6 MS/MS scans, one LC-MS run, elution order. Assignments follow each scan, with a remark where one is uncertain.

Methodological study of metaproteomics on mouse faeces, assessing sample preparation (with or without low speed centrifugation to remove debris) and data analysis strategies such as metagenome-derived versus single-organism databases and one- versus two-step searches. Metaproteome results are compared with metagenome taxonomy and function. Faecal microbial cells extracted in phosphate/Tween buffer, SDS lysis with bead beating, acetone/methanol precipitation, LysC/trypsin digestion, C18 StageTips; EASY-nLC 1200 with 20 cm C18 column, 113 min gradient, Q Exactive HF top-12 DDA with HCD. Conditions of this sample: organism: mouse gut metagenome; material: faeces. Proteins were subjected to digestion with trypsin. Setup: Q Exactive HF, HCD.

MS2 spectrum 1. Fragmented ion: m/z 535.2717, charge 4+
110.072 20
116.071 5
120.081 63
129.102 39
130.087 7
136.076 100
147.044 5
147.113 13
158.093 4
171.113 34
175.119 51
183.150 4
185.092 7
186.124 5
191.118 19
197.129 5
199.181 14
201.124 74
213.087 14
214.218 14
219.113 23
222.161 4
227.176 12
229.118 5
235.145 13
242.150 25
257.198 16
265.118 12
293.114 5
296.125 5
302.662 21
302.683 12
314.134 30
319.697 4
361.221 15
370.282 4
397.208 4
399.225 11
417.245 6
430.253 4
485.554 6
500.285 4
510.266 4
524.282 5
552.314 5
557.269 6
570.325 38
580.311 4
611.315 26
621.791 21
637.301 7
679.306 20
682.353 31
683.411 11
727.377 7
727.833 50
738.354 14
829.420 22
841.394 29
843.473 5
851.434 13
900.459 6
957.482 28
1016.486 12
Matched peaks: Imm-F (120.08), b2^2+ (129.10), Imm-Y (136.08), y1-NH3 (158.09), y1 (175.12), int(PD-CO) (185.09), int(DI-CO) (201.12), int(PD) (213.09), int(DI) (229.12), b2 (257.20), int(PTD-H2O) (296.13), int(PTD) (314.13), y3 (417.25), y11^3+ (485.55), b5-H2O (552.31), y8^2+ (557.27), b5 (570.33), y4 (580.31), y9^2+ (621.79), y10^2+ (679.31), b6 (683.41), y5 (727.38), y11^2+ (727.83)
Putative peptide: KKPTDIPDEDRDFYLER selected as M+1 0.99

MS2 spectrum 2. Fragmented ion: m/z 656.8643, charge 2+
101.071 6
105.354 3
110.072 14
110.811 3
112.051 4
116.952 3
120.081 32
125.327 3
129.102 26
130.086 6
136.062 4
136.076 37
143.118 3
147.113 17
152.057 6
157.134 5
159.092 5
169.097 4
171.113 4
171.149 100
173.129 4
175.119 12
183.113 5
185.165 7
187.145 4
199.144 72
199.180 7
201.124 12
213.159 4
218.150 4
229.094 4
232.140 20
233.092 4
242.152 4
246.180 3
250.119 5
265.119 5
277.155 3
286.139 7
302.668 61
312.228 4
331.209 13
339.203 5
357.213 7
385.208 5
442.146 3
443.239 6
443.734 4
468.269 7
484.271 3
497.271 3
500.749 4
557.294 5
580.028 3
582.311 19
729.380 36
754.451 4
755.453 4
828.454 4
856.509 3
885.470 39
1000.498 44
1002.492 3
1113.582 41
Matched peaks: Imm-H (110.07), Imm-F (120.08), a2 (171.15), y1 (175.12), int(VL-CO) (185.17), b2 (199.14), int(VL) (213.16), y2 (232.14), int(LDG) (286.14), b3 (312.23), y3 (331.21), int(VLDG) (385.21), y8^2+ (443.24), y4 (468.27), y9^2+ (500.75), y10^2+ (557.29), y5 (582.31), y6 (729.38), y7 (828.45), y8 (885.47), y9 (1000.50), y10 (1113.58)
Putative peptide: VVLDGVFNHVGR selected as M+1 0.99

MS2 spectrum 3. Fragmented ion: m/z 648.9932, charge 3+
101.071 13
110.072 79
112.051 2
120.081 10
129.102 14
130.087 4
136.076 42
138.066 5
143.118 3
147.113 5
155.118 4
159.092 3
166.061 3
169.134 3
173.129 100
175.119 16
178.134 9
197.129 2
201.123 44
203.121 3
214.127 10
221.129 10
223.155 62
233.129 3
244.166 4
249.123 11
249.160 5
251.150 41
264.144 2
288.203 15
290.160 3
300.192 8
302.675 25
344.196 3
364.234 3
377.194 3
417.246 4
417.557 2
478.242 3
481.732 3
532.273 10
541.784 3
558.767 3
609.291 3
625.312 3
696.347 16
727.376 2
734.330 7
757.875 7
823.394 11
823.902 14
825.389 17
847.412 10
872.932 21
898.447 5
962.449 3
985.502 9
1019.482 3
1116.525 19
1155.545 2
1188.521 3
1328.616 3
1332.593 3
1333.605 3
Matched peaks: Imm-H (110.07), Imm-F (120.08), y1 (175.12), a2 (223.16), b2 (251.15), y3 (377.19), y4 (478.24), y8^2+ (481.73), y10^2+ (558.77), y11^2+ (609.29), y5 (625.31), y6 (696.35), b6 (727.38), y7 (825.39), y15^2+ (847.41), y8 (962.45), y9 (1019.48), y10 (1116.53), y12 (1332.59), y12 isotope (1333.61)
Putative peptide: HITFLDTPGHEAFTAMR selected as M+1 0.99

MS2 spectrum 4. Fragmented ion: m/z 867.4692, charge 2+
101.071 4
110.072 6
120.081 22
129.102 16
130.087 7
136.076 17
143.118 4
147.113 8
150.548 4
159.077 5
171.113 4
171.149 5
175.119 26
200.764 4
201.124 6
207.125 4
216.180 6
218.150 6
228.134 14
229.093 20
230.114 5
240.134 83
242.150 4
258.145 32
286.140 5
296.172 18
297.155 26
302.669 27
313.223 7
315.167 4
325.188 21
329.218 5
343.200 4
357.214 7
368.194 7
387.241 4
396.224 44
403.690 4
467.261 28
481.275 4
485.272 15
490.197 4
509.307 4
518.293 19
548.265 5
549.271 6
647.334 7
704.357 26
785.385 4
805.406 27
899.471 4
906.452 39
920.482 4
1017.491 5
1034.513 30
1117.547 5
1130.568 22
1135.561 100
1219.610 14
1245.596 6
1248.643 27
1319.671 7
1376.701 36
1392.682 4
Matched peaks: Imm-Q (101.07), b2 (159.08), y1 (175.12), int(VGA) (228.13), int(TQ) (230.11), b3-H2O (240.13), int(GAI) (242.15), b3 (258.15), int(ITQ-H2O) (325.19), a4 (329.22), int(ITQ) (343.20), b4 (357.21), b5-H2O (396.22), b6-H2O (467.26), b6 (485.27), y4 (518.29), y5 (647.33), y6 (704.36), y7 (805.41), y8 (906.45), y9-NH3 (1017.49), y9 (1034.51), y10-H2O (1117.55), y10 (1135.56), y11 (1248.64), y12 (1319.67), y13 (1376.70)
Putative peptide: ASVVGAITQTTGETLER selected as M+1 0.90

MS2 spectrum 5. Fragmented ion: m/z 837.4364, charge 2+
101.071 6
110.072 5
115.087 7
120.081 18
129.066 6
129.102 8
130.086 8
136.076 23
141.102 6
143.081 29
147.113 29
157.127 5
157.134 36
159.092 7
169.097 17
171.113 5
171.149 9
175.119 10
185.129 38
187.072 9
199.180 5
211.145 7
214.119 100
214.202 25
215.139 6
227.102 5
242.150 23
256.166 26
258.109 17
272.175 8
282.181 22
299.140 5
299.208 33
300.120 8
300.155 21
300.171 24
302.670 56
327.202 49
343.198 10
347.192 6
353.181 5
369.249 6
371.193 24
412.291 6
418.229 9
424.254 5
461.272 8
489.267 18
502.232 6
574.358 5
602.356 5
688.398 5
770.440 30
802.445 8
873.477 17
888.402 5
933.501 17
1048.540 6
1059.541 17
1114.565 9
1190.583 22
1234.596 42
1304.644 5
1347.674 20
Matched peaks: y1-H2O (129.10), y1-NH3 (130.09), y1 (147.11), a2 (157.13), b2 (185.13), b3 (242.15), int(AGE) (258.11), y3-H2O (299.21), int(GEL) (300.16), a4 (343.20), b4-H2O (353.18), b4 (371.19), y5 (461.27), y6 (574.36), y7 (688.40), y8 (802.45), y9 (873.48), y11 (1059.54), y12 (1190.58)
Putative peptide: LAGELMDAANNLGSAVK 0.75

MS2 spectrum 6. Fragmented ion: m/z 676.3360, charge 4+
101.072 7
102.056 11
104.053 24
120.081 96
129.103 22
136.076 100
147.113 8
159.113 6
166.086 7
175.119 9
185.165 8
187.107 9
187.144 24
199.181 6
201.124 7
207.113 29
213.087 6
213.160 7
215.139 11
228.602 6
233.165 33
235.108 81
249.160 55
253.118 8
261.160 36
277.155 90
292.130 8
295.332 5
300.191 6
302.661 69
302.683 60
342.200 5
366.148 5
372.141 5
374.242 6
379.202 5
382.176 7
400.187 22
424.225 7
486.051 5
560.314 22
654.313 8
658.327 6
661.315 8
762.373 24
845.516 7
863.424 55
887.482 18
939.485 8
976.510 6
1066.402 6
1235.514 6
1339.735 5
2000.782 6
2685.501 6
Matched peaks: Imm-Q (101.07), Imm-E (102.06), Imm-F (120.08), Imm-Y (136.08), y1 (175.12), a2 (233.17), b2 (261.16), b3 (374.24), y5 (560.31), y7 (762.37), y8 (863.42), y9 (976.51)
Putative peptide: FLLYTNENPDNYQLITSDASNIR selected as M+1 0.80